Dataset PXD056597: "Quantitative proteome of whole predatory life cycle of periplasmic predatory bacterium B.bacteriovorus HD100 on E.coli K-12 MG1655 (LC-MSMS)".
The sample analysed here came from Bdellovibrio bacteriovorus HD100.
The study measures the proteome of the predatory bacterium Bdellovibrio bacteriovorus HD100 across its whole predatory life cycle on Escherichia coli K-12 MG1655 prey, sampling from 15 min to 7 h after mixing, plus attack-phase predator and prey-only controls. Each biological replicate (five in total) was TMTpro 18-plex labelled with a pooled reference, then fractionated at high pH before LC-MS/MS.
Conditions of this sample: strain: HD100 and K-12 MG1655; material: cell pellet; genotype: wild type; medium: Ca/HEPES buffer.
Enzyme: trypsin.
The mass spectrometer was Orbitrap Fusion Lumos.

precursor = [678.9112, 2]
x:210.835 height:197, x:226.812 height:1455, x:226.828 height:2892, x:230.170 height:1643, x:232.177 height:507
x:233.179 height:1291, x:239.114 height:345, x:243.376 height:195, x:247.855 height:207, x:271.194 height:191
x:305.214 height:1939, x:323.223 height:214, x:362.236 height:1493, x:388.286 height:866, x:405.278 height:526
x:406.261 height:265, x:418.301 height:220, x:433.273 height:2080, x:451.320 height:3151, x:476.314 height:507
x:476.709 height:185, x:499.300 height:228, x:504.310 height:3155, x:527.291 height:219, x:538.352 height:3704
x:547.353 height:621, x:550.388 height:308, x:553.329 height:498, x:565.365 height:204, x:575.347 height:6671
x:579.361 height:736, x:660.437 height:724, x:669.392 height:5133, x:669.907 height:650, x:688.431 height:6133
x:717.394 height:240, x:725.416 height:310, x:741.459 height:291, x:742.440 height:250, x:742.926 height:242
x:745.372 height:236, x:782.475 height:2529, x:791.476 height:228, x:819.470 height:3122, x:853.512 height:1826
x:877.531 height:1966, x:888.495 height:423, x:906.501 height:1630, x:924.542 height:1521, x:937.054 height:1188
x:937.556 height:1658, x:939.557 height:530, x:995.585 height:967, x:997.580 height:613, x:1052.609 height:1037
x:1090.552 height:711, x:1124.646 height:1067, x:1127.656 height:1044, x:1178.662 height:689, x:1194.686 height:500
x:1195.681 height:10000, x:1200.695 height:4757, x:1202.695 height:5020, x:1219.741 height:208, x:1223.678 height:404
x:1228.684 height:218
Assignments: y1 +K(tmtpro) = 451.320, y2 +S = 538.352, y3 +M = 669.392, y4 +I = 782.475, y5 +A = 853.512, y6 +A = 924.542, y7 +A = 995.585, b1 +(tmtpro)-G = 362.236, b2 +A = 433.273, b3 +A = 504.310, b4 +A = 575.347, b5 +I = 688.431, b6 +M = 819.470, b7 +S = 906.501, b7-H2O = 888.495, a2 = 405.278, a3 = 476.314, a4 = 547.353, a5 = 660.437, a6 = 791.476, p-H2O++ = 669.907, whole tag = 305.214
Peptide call: (tmtpro)-GAAAIMSK(tmtpro)
Estimated confidence: 0.99
Alternatives: n/a
PTMs: a TMTpro tag on the N-terminus and a TMTpro tag on K8
Elemental formula: C47[13C]14H107N11[15N]4O16S
Calculated mass: 1355.8092 Da
Intensity explained: 51%
Cleavages seen: 7 of 7
Protein match: Putative lysophosphatidic acid acyltransferase (Bd1844, Q6MM04)
Taxon: Bdellovibrio bacteriovorus
Residues whose order the peaks leave open: none